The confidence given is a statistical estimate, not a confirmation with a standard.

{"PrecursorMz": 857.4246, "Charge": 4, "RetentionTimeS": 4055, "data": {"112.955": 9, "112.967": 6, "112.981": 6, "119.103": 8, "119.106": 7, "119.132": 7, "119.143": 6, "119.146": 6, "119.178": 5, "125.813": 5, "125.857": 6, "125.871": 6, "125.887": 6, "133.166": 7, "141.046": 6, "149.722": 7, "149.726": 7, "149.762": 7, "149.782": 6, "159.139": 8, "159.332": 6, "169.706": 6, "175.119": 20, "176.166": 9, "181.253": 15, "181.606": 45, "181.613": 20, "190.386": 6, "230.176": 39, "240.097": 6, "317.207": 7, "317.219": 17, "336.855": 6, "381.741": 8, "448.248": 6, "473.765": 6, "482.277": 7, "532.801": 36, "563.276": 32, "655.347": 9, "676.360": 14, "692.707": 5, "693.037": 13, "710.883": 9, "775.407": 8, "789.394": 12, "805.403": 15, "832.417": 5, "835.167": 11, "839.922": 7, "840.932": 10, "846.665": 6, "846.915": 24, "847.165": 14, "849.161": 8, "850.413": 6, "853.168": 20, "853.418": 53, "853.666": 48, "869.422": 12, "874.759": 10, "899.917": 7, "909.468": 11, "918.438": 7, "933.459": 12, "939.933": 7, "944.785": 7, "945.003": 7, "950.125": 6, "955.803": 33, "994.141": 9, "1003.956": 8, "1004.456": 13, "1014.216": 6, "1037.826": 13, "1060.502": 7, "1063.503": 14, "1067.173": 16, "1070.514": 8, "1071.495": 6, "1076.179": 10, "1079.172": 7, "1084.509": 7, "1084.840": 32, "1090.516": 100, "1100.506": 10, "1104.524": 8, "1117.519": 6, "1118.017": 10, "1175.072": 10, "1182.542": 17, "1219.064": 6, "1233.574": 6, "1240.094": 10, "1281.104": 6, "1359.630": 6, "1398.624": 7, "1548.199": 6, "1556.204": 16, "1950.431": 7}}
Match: (tmt)-SMDLEQEC(cam)EQLREELNETNSETK(tmt)R
Posterior probability: 99%
Elemental formula: C133[13C]8H234N38[15N]2O54S2; Calculated monoisotopic mass: 3425.6445 Da; Mass error: +7.2 ppm; Share of listed intensity explained: 36%; From protein: DNA-directed RNA polymerase subunit beta' (rpoC, P0A8T8); Position in protein: 191-214; Neutral mass: 3425.669 Da; Order not shown by the fragments: E7-E9, Q10-R12, N19-S20, T22-K23
Fragment matches: y1 175.119, b1 317.207, y3^2 317.219, y4^2 381.741, b2 448.248, y6-NH3^2 473.765, y6^2 482.277, y7^2 532.801, b3 563.276, b4 676.360, y15^3 692.707, y15^3 13C 693.037, y10^2 710.883, y11^2 775.407, b5 805.403, y12^2 839.922, precursor-NH3^4 853.168, precursor-NH3^4 13C 853.418, precursor-NH3^4 13C2 853.666, y19^3 874.759, y13-NH3^2 909.468, b6 933.459, b14^2 1003.956, b14^2 13C 1004.456, b15^2 1060.502, b23^3 1084.840, b16^2 1117.519, b16^2 13C 1118.017

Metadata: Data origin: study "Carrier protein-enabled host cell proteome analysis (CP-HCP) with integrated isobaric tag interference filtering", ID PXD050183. Species: Escherichia coli. Experimental condition: strain: DH5-alpha; material: cell lysate digest; medium: LB broth. The sample was digested using trypsin. Mass spectrometer: Orbitrap Fusion. Fragmentation method: HCD.